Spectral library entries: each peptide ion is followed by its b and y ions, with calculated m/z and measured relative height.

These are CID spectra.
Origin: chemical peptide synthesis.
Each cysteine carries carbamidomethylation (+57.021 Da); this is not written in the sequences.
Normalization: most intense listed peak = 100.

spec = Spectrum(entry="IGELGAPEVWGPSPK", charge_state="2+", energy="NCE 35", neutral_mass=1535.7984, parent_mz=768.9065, msms=[(300.155, 6, "b3"), (385.713, 2, "y7 2+"), (413.239, 5, "b4"), (428.250, 7, "y4"), (470.261, 2, "b5"), (485.272, 8, "y5"), (498.761, 2, "y9 2+"), (541.298, 18, "b6"), (619.332, 4, "y12 2+"), (671.351, 7, "y6"), (683.854, 1, "y13 2+"), (712.364, 2, "y14 2+"), (866.462, 4, "b9"), (899.462, 1, "y8"), (996.515, 100, "y9"), (1052.541, 6, "b10"), (1067.552, 12, "y10"), (1109.563, 1, "b11"), (1124.573, 32, "y11"), (1237.658, 4, "y12"), (1293.647, 1, "b13")])

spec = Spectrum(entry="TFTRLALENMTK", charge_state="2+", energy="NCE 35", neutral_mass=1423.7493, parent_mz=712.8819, msms=[(248.160, 16, "y2"), (249.123, 3, "b2"), (379.201, 15, "y3"), (402.242, 2, "b7 2+"), (460.250, 3, "y8 2+"), (466.764, 7, "b8 2+"), (493.244, 44, "y4"), (506.272, 16, "b4"), (523.785, 13, "b9 2+"), (538.300, 5, "y9 2+"), (588.824, 18, "y10 2+"), (619.356, 18, "b5"), (622.286, 31, "y5"), (639.829, 16, "b11 2+"), (662.358, 11, "y11 2+"), (690.393, 43, "b6"), (735.371, 21, "y6"), (803.477, 51, "b7"), (806.408, 18, "y7"), (919.492, 20, "y8"), (932.520, 100, "b8"), (1046.563, 61, "b9"), (1075.593, 3, "y9"), (1176.641, 7, "y10"), (1177.603, 75, "b10"), (1278.651, 57, "b11")])

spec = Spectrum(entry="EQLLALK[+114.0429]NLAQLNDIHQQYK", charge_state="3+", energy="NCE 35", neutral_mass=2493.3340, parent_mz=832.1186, msms=[(258.108, 4, "b2"), (310.176, 3, "y2"), (352.180, 2, "y5 2+"), (371.193, 7, "b3"), (408.722, 4, "y6 2+"), (438.235, 13, "y3"), (455.771, 1, "b7 2+"), (466.235, 33, "y7 2+"), (484.277, 3, "b4"), (512.793, 1, "b8 2+"), (523.257, 7, "y8 2+"), (555.314, 5, "b5"), (566.293, 11, "y4"), (569.335, 2, "b9 2+"), (579.799, 7, "y9 2+"), (604.854, 1, "b10 2+"), (643.828, 7, "y10 2+"), (668.398, 7, "b6"), (679.347, 13, "y11 2+"), (703.352, 20, "y5"), (725.425, 6, "b12 2+"), (735.889, 12, "y12 2+"), (782.446, 8, "b13 2+"), (792.910, 65, "y13 2+"), (816.436, 11, "y6"), (896.502, 5, "b15 2+"), (910.536, 4, "b7"), (913.979, 97, "y14 2+"), (931.463, 10, "y7"), (965.031, 5, "b16 2+"), (970.521, 58, "y15 2+"), (1006.040, 100, "y16 2+"), (1029.061, 5, "b17 2+"), (1045.506, 20, "y8"), (1062.582, 37, "y17 2+"), (1093.090, 6, "b18 2+"), (1119.124, 28, "y18 2+"), (1137.663, 2, "b9"), (1158.590, 10, "y9"), (1174.621, 7, "b19 2+"), (1183.153, 2, "y19 2+"), (1208.700, 3, "b10"), (1286.649, 6, "y10"), (1336.758, 2, "b11"), (1357.686, 5, "y11"), (1470.770, 1, "y12"), (1584.813, 2, "y13")])

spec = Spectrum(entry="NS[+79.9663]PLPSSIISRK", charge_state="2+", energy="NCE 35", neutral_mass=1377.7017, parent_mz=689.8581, msms=[(282.049, 3, "b2"), (390.246, 6, "y3"), (444.269, 8, "y8 2+"), (492.185, 6, "b4"), (500.811, 6, "y9 2+"), (503.330, 6, "y4"), (549.338, 100, "y10 2+"), (589.238, 14, "b5"), (616.414, 6, "y5"), (632.837, 30, "y11 2+"), (676.270, 2, "b6"), (703.446, 4, "y6"), (790.478, 2, "y7"), (887.531, 42, "y8"), (1000.615, 3, "y9"), (1097.668, 5, "y10"), (1232.604, 2, "b11")])

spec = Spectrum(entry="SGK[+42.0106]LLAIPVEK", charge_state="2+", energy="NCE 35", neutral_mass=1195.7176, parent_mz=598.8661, msms=[(276.155, 2, "y2"), (315.166, 25, "b3"), (375.224, 1, "y3"), (428.250, 19, "b4"), (472.277, 100, "y4"), (526.839, 8, "y9 2+"), (541.334, 31, "b5"), (555.350, 1, "y10 2+"), (585.361, 30, "y5"), (612.372, 18, "b6"), (656.398, 44, "y6"), (725.456, 76, "b7"), (769.482, 34, "y7"), (882.566, 26, "y8"), (921.577, 4, "b9"), (1050.619, 7, "b10")])

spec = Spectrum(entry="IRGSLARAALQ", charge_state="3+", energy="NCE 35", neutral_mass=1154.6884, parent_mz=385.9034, msms=[(147.076, 9, "y1"), (260.160, 4, "y2"), (299.687, 3, "b6 2+"), (377.738, 2, "b7 2+"), (413.256, 1, "b8 2+"), (448.775, 23, "b9 2+"), (505.317, 100, "b10 2+")])

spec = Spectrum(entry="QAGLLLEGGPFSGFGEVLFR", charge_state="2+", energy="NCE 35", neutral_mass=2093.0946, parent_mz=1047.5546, msms=[(322.187, 3, "y2"), (370.208, 1, "b4"), (435.271, 17, "y3"), (483.293, 6, "b5"), (534.340, 11, "y4"), (579.801, 15, "y10 2+"), (596.377, 6, "b6"), (628.327, 3, "y11 2+"), (663.382, 7, "y5"), (685.349, 4, "y13 2+"), (720.404, 21, "y6"), (725.419, 8, "b7"), (782.441, 6, "b8"), (806.412, 7, "y15 2+"), (839.462, 17, "b9"), (862.954, 11, "y16 2+"), (867.472, 14, "y7"), (919.496, 7, "y17 2+"), (924.494, 54, "y8"), (948.007, 21, "y18 2+"), (983.525, 4, "y19 2+"), (1011.526, 46, "y9"), (1083.583, 6, "b11"), (1158.594, 4, "y10"), (1170.615, 30, "b12"), (1227.637, 6, "b13"), (1255.647, 51, "y11"), (1312.668, 46, "y12"), (1369.690, 100, "y13"), (1374.705, 11, "b14"), (1431.727, 3, "b15"), (1498.733, 56, "y14"), (1560.769, 4, "b16"), (1611.817, 34, "y15"), (1659.838, 7, "b17"), (1724.901, 15, "y16"), (1772.922, 8, "b18"), (1919.990, 6, "b19")])

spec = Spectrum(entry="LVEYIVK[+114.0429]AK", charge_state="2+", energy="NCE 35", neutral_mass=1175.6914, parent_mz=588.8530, msms=[(213.160, 27, "b2"), (218.150, 10, "y2"), (336.724, 1, "y5 2+"), (342.202, 19, "b3"), (460.288, 56, "y3"), (482.777, 19, "y7 2+"), (505.266, 27, "b4"), (532.311, 25, "y8 2+"), (559.356, 86, "y4"), (618.350, 31, "b5"), (672.440, 50, "y5"), (717.418, 22, "b6"), (835.504, 55, "y6"), (959.556, 17, "b7"), (964.546, 100, "y7"), (1030.593, 13, "b8"), (1063.615, 2, "y8")])

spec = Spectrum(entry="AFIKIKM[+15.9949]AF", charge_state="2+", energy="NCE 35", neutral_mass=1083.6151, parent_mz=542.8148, msms=[(166.086, 9, "y1"), (219.113, 84, "b2"), (237.123, 13, "y2"), (287.192, 11, "b5 2+"), (313.173, 1, "y5 2+"), (332.197, 30, "b3"), (351.239, 10, "b6 2+"), (377.220, 12, "y6 2+"), (384.159, 30, "y3"), (424.757, 28, "b7 2+"), (433.762, 100, "y7 2+"), (460.292, 79, "b4"), (507.296, 22, "y8 2+"), (512.254, 44, "y4"), (573.376, 45, "b5"), (625.338, 68, "y5"), (701.471, 95, "b6"), (753.433, 81, "y6"), (848.506, 27, "b7"), (866.517, 50, "y7"), (919.543, 7, "b8")])

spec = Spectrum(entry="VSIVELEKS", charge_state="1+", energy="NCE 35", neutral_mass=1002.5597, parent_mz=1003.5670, msms=[(300.192, 5, "b3"), (363.187, 4, "y3"), (399.260, 8, "b4"), (476.271, 30, "y4"), (528.303, 24, "b5"), (605.314, 33, "y5"), (641.387, 44, "b6"), (704.383, 26, "y6"), (770.429, 87, "b7"), (817.467, 14, "y7"), (898.524, 100, "b8"), (904.499, 6, "y8")])

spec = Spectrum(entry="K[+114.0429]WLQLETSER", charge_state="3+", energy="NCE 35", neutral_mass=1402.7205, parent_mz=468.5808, msms=[(175.119, 2, "y1"), (246.624, 4, "y4 2+"), (271.658, 1, "b3 2+"), (304.162, 5, "y2"), (311.146, 3, "y5 2+"), (335.687, 16, "b4 2+"), (367.688, 10, "y6 2+"), (391.194, 10, "y3"), (392.229, 24, "b5 2+"), (429.224, 6, "b2"), (431.717, 2, "y7 2+"), (456.751, 100, "b6 2+"), (488.259, 4, "y8 2+"), (492.241, 37, "y4"), (507.274, 9, "b7 2+"), (542.309, 7, "b3"), (615.312, 1, "b9 2+"), (621.284, 13, "y5"), (670.367, 20, "b4"), (734.368, 6, "y6"), (783.451, 6, "b5"), (912.494, 1, "b6")])

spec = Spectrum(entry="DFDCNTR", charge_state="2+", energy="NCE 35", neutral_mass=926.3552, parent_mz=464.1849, msms=[(175.119, 6, "y1"), (263.103, 31, "b2"), (276.167, 5, "y2"), (333.137, 5, "y5 2+"), (378.130, 11, "b3"), (390.210, 8, "y3"), (406.671, 5, "y6 2+"), (538.160, 3, "b4"), (550.240, 21, "y4"), (652.203, 1, "b5"), (665.267, 100, "y5"), (753.251, 2, "b6")])

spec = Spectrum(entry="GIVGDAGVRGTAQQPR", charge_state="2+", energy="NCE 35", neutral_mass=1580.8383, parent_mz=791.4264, msms=[(272.172, 3, "y2"), (400.230, 1, "y3"), (528.289, 1, "y4"), (535.297, 2, "y10 2+"), (570.815, 100, "y11 2+"), (599.326, 2, "y5"), (628.329, 2, "y12 2+"), (700.374, 2, "y6"), (706.374, 3, "y14 2+"), (757.395, 11, "y7"), (825.458, 4, "b9"), (1054.564, 2, "b12"), (1182.623, 3, "b13"), (1310.681, 7, "b14"), (1407.734, 1, "b15")])